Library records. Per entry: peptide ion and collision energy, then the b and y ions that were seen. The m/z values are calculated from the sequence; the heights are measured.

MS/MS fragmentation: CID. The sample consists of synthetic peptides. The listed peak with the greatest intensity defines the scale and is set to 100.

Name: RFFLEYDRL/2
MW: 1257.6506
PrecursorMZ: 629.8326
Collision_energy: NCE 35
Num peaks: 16
288.203 63 y2
304.177 2 b2
403.230 4 y3
428.721 6 b6++
451.245 5 b3
486.235 3 b7++
551.782 6 y8++
564.329 100 b4
566.293 45 y4
693.372 57 b5
695.336 5 y5
808.420 7 y6
856.435 14 b6
955.488 14 y7
971.462 100 b7
1102.557 19 y8

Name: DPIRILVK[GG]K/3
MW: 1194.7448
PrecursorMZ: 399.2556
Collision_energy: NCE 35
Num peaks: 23
147.113 3 y1
195.129 1 y2++
213.087 11 b2
241.640 10 b4++
244.663 6 y3++
298.182 16 b5++
301.205 9 y4++
326.171 5 b3
354.724 55 b6++
357.747 5 y5++
389.251 33 y2
404.258 1 b7++
435.798 43 y6++
482.272 18 b4
488.319 100 y3
492.340 90 y7++
525.327 3 b8++
540.866 45 y8++
595.356 34 b5
601.403 14 y4
708.440 6 b6
714.487 3 y5
807.509 3 b7

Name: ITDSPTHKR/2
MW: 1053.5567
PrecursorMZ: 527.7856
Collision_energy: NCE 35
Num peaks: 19
175.119 18 y1
215.139 14 b2
271.164 5 y4++
303.214 29 y2
319.690 8 y5++
330.166 7 b3
363.206 100 y6++
417.198 10 b4
420.720 48 y7++
440.273 12 y3
471.244 96 y8++
514.251 2 b5
541.320 7 y4
638.373 58 y5
725.405 41 y6
752.357 7 b7
840.432 47 y7
880.452 24 b8
941.480 7 y8

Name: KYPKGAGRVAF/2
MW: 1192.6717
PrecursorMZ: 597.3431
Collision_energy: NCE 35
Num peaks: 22
237.123 2 y2
275.161 5 y5++
292.166 14 b2
389.218 4 b3
403.238 21 y8++
429.751 2 b8++
451.764 85 y9++
479.285 12 b9++
492.293 2 y4
514.804 22 b10++
517.313 7 b4
533.296 91 y10++
549.314 6 y5
574.335 4 b5
620.352 5 y6
645.372 1 b6
677.373 47 y7
805.468 6 y8
902.521 100 y9
957.563 2 b9
1028.600 2 b10
1065.584 5 y10

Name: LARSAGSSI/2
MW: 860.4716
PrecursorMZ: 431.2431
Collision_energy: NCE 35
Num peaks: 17
132.102 16 y1
185.128 5 b2
219.134 37 y2
306.166 7 y3
322.180 2 b7++
339.182 5 y7++
341.230 91 b3
363.187 5 y4
365.696 56 b8++
374.701 9 y8++
499.299 28 b5
521.257 7 y6
556.320 21 b6
643.352 77 b7
677.358 30 y7
730.384 100 b8
748.395 12 y8

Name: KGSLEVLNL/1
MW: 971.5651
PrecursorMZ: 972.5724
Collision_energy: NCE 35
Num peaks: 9
359.229 1 y3
386.240 4 b4
458.297 2 y4
515.282 14 b5
614.351 42 b6
700.424 3 y6
727.435 85 b7
841.478 100 b8
844.477 5 y8

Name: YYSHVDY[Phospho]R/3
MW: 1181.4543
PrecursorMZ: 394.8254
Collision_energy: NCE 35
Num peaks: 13
175.119 2 y1
276.116 2 b4++
316.626 6 y4++
325.650 2 b5++
327.134 12 b2
383.164 10 b6++
385.155 23 y5++
418.149 15 y2
428.671 100 y6++
510.203 95 y7++
533.176 6 y3
551.225 5 b4
632.244 5 y4

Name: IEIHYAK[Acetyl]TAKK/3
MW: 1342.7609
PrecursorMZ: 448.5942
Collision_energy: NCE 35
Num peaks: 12
147.113 1 y1
243.134 14 b2
346.245 1 y3
426.253 4 y7++
493.277 2 b4
494.782 14 y8++
551.324 100 y9++
599.335 1 b10++
615.846 52 y10++
617.398 3 y5
688.435 2 y6
851.499 3 y7

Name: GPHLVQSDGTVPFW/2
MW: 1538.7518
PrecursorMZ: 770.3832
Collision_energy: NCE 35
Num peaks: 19
352.166 5 y2
449.218 61 y3
504.293 2 b5
548.287 3 y4
594.804 2 b12++
632.352 3 b6
668.338 11 b13++
693.346 1 y12++
706.356 4 y6
719.383 3 b7
741.872 12 y13++
834.410 4 b8
891.432 2 b9
908.415 2 y8
992.480 4 b10
1036.473 2 y9
1091.548 100 b11
1335.669 2 b13
1385.685 2 y12